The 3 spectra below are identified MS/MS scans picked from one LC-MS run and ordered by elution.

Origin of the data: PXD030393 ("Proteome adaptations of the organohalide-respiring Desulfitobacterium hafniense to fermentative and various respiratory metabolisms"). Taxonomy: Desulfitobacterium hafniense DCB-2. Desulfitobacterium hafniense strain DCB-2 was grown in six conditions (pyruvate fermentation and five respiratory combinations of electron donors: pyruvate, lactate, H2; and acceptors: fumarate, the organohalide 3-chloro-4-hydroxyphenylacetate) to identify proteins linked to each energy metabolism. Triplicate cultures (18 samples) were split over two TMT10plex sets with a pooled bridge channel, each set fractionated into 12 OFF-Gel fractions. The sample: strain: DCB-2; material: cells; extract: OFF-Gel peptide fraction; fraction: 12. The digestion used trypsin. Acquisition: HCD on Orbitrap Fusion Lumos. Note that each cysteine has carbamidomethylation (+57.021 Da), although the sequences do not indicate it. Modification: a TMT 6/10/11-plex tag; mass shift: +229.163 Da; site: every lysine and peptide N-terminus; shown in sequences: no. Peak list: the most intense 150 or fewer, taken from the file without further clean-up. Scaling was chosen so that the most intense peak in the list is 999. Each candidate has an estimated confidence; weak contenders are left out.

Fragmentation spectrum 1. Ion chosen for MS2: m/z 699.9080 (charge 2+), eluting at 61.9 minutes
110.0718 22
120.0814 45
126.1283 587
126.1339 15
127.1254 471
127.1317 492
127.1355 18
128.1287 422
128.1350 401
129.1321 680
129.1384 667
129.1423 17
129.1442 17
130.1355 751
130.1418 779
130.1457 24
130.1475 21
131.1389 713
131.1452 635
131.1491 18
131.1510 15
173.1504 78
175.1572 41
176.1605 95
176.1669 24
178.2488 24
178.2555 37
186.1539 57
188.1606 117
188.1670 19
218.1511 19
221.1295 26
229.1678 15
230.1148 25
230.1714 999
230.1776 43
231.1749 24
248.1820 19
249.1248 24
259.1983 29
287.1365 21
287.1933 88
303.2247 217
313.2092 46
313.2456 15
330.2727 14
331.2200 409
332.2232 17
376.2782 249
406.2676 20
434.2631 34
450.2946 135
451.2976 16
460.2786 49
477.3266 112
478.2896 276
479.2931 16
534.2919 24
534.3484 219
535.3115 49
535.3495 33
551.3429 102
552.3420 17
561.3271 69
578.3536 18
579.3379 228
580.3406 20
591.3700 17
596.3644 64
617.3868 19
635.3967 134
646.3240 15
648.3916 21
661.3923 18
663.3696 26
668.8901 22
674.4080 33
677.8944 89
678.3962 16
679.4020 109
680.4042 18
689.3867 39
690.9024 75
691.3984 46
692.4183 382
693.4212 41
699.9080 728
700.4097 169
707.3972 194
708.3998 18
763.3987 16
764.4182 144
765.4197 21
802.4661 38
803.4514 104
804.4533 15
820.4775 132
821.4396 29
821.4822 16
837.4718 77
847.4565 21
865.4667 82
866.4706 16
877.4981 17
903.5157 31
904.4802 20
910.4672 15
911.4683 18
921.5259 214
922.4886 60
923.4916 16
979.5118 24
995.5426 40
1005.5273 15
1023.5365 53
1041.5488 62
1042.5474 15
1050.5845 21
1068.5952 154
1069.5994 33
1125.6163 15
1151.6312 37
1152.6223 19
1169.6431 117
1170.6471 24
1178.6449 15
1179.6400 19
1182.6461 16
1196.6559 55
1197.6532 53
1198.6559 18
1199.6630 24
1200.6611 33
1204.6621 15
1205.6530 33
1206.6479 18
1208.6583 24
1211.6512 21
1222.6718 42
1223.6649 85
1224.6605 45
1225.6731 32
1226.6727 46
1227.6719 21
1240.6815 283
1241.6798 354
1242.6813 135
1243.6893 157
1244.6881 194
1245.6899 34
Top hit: TFTQGTGTK (confidence 0.99)
Annotated peaks:
Imm-F	120.0814
tag reporter	126.1283
tag reporter	126.1339
tag reporter	127.1254
tag reporter	127.1317
tag reporter	127.1355
tag reporter	128.1287
tag reporter	128.1350
tag reporter	129.1321
tag reporter	129.1384
tag reporter	129.1423
tag reporter	129.1442
tag reporter	130.1355
tag reporter	130.1418
tag reporter	130.1457
tag reporter	130.1475
tag reporter	131.1389
tag reporter	131.1452
tag reporter	131.1491
tag reporter	131.1510
int(FT-CO)	221.1295
int(TQ)	230.1148
tag ion	230.1714
tag ion isotope	231.1749
int(FT)	249.1248
int(TQG)	287.1365
a1	303.2247
b1	331.2200
b1 isotope	332.2232
y1	376.2782
a2	450.2946
a2 isotope	451.2976
b2-H2O	460.2786
y2	477.3266
b2	478.2896
b2 isotope	479.2931
y3	534.3484
y3 isotope	535.3495
a3	551.3429
a3 isotope	552.3420
b3-H2O	561.3271
b3	579.3379
b3 isotope	580.3406
y4-H2O	617.3868
y4	635.3967
y5-H2O	674.4080
a4	679.4020
a4 isotope	680.4042
b4-H2O	689.3867
precursor-H2O++	690.9024
precursor-H2O++ isotope	691.3984
y5	692.4183
y5 isotope	693.4212
precursor++	699.9080
precursor++ isotope	700.4097
b4	707.3972
b4 isotope	708.3998
b5	764.4182
b5 isotope	765.4197
y6-H2O	802.4661
y6-NH3	803.4514
y6-NH3 isotope	804.4533
y6	820.4775
y6 isotope	821.4822
a6	837.4718
b6-H2O	847.4565
b6	865.4667
b6 isotope	866.4706
y7-H2O	903.5157
b7-H2O	904.4802
y7	921.5259
b7	922.4886
b7 isotope	923.4916
a8	995.5426
b8-H2O	1005.5273
b8	1023.5365
y8-H2O	1050.5845
y8	1068.5952
y8 isotope	1069.5994

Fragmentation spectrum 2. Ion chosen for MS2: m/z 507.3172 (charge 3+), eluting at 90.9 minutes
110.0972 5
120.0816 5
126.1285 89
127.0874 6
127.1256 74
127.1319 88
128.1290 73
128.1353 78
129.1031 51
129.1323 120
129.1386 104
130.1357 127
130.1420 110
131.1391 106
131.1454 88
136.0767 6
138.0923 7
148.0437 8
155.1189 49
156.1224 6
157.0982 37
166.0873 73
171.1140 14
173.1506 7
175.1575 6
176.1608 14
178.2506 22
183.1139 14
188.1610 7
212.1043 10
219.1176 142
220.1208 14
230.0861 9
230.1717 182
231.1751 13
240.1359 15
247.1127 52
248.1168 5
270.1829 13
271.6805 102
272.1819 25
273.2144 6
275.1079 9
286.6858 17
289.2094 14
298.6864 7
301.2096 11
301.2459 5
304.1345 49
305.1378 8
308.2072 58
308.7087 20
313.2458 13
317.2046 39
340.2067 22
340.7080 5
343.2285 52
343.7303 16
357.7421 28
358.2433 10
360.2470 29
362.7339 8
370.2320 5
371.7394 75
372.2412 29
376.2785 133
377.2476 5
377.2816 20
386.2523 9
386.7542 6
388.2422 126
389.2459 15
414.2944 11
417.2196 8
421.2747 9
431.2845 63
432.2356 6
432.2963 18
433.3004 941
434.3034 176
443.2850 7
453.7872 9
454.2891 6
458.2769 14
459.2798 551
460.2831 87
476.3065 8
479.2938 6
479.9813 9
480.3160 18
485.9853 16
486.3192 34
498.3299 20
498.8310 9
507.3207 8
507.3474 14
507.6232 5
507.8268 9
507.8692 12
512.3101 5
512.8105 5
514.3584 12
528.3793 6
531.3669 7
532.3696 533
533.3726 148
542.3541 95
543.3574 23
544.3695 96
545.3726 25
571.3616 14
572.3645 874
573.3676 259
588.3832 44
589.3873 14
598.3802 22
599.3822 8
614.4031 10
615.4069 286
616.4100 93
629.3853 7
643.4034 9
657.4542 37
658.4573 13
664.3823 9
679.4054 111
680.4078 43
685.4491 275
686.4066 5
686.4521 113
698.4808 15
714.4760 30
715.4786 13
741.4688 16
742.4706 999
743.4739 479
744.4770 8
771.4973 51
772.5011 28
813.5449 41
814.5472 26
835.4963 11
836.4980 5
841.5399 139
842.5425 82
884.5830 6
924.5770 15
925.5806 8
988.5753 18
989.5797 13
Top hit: SAALLGVM(+15.99)VGK (confidence 0.99)
Annotated peaks:
tag reporter	126.1285
tag reporter	127.1256
tag reporter	127.1319
tag reporter	128.1290
tag reporter	128.1353
int(GV-CO)	129.1031
tag reporter	129.1323
tag reporter	129.1386
tag reporter	130.1357
tag reporter	130.1420
tag reporter	131.1391
tag reporter	131.1454
int(GV)	157.0982
int(LG)	171.1140
int(VM(+15.99)-CO)	219.1176
int(VM(+15.99)-CO) isotope	220.1208
tag ion	230.1717
tag ion isotope	231.1751
int(VM(+15.99))	247.1127
int(VM(+15.99)) isotope	248.1168
int(LGV)	270.1829
a1	289.2094
int(GVM(+15.99))	304.1345
int(GVM(+15.99)) isotope	305.1378
y4-CH4SO++	308.2072
y4-CH4SO++ isotope	308.7087
b1	317.2046
y4++	340.2067
y4++ isotope	340.7080
a2	360.2470
b2-H2O	370.2320
y1	376.2785
y1 isotope	377.2816
b2	388.2422
b2 isotope	389.2459
int(LGVM(+15.99))	417.2196
a3	431.2845
y2	433.3004
y2 isotope	434.3034
b3	459.2798
b3 isotope	460.2831
precursor-CH4SO+++	485.9853
precursor+++	507.3207
y3-H2O	514.3584
y3	532.3696
y3 isotope	533.3726
a4	544.3695
a4 isotope	545.3726
b4	572.3645
b4 isotope	573.3676
y4-CH4SO	615.4069
y4-CH4SO isotope	616.4100
a5	657.4542
a5 isotope	658.4573
y4	679.4054
y4 isotope	680.4078
b5	685.4491
b5 isotope	686.4521
a6	714.4760
a6 isotope	715.4786
b6	742.4706
b6 isotope	743.4739
b6 2nd isotope	744.4770
y6-CH4SO	771.4973
y6-CH4SO isotope	772.5011
a7	813.5449
a7 isotope	814.5472
y6	835.4963
y6 isotope	836.4980
b7	841.5399
b7 isotope	842.5425
y7-CH4SO	884.5830
b8-CH4SO	924.5770
b8-CH4SO isotope	925.5806
b8	988.5753
b8 isotope	989.5797

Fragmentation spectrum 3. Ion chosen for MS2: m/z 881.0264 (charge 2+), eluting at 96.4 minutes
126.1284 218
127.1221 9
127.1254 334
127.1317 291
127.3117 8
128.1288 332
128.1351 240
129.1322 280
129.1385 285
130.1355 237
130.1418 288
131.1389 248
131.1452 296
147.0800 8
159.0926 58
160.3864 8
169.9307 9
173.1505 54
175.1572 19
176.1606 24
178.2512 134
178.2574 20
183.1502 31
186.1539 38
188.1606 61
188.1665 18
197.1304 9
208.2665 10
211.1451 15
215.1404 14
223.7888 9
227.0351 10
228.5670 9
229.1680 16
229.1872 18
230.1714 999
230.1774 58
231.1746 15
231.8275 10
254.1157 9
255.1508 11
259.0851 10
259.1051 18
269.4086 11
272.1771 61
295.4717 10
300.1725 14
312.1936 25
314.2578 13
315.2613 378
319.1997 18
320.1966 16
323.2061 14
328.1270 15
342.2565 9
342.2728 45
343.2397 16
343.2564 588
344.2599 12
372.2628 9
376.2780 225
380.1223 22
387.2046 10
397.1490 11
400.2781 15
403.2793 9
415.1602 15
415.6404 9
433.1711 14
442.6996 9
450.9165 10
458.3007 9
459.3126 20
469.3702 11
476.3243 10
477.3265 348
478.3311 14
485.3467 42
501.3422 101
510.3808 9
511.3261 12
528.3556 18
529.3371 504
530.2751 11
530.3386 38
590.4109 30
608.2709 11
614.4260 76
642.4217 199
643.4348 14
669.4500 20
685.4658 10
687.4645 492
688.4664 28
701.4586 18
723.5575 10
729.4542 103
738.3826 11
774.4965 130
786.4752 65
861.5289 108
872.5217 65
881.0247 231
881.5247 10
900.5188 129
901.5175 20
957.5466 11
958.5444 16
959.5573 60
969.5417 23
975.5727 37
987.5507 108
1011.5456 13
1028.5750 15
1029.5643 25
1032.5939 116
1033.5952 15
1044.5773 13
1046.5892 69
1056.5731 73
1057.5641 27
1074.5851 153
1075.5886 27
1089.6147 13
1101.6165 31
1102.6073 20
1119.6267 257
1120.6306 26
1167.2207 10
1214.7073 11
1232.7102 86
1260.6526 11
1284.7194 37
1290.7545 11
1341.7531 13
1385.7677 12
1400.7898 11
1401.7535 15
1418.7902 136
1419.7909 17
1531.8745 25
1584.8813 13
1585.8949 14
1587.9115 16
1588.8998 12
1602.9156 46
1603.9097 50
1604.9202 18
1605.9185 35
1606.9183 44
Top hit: IWISGNSSPITK (confidence 0.99)
Annotated peaks:
tag reporter	126.1284
tag reporter	127.1221
tag reporter	127.1254
tag reporter	127.1317
tag reporter	128.1288
tag reporter	128.1351
tag reporter	129.1322
tag reporter	129.1385
tag reporter	130.1355
tag reporter	130.1418
tag reporter	131.1389
tag reporter	131.1452
Imm-W	159.0926
int(PI-CO)	183.1502
int(IT-H2O)	197.1304
int(PI)	211.1451
int(IT)	215.1404
tag ion	230.1714
tag ion isotope	231.1746
int(SGN)	259.1051
int(WI-CO)	272.1771
int(WI)	300.1725
int(PIT)	312.1936
a1	315.2613
b1	343.2564
b1 isotope	344.2599
y1	376.2780
int(WIS)	387.2046
y2-H2O	459.3126
y2	477.3265
y2 isotope	478.3311
a2	501.3422
b2-H2O	511.3261
b2	529.3371
b2 isotope	530.3386
y3	590.4109
a3	614.4260
b3	642.4217
y4-H2O	669.4500
y4	687.4645
y4 isotope	688.4664
a4	701.4586
b4	729.4542
y5	774.4965
b5	786.4752
y6	861.5289
a6	872.5217
precursor++	881.0247
precursor++ isotope	881.5247
b6	900.5188
b6 isotope	901.5175
y7-NH3	958.5444
a7	959.5573
b7-H2O	969.5417
y7	975.5727
b7	987.5507
y8	1032.5939
y8 isotope	1033.5952
a8	1046.5892
b8-H2O	1056.5731
b8	1074.5851
b8 isotope	1075.5886
y9-H2O	1101.6165
y9	1119.6267
y9 isotope	1120.6306
y10-H2O	1214.7073
y10	1232.7102
b10	1284.7194
b11	1385.7677
y11-H2O	1400.7898
y11-NH3	1401.7535
y11	1418.7902
y11 isotope	1419.7909